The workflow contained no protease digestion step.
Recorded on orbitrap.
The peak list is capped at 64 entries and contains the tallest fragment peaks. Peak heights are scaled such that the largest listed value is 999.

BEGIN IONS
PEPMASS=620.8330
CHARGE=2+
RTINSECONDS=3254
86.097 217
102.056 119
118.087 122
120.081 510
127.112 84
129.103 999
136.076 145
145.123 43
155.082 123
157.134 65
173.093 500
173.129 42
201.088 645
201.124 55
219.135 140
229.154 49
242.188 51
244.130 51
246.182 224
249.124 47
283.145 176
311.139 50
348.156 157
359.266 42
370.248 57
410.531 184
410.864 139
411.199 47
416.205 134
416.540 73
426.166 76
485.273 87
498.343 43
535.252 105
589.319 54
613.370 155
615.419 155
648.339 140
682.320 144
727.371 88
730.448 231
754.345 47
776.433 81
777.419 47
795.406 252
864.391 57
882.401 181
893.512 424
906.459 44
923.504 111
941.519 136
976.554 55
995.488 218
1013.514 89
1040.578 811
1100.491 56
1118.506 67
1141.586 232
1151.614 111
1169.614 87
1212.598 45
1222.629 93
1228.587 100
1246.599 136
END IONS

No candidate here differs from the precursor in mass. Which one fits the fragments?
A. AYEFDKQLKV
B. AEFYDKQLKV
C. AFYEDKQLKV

Which one? B, AEFYDKQLKV. Totals of matched b and y ions: 9 for A, 13 for B and 9 for C.

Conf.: very high, 99%
Assignments:
mz,ion
118.087,y1+
246.182,y2+
359.266,y3+
615.419,y5+
730.448,y6+
893.512,y7+
1040.578,y8+
1169.614,y9+
201.088,b2+
348.156,b3+
754.345,b6+
882.401,b7+
995.488,b8+
229.154,y2-NH3+
1151.614,y9-H2O+
864.391,b7-H2O+
173.093,a2+
242.188,int. LK
244.130,int. DK
283.145,int. FY-CO
311.139,int. FY
370.248,int. KQL
426.166,int. FYD
485.273,int. DKQL
498.343,int. KQLK
535.252,int. YDKQ
86.097,imm L/I
102.056,imm E
120.081,imm F
136.076,imm Y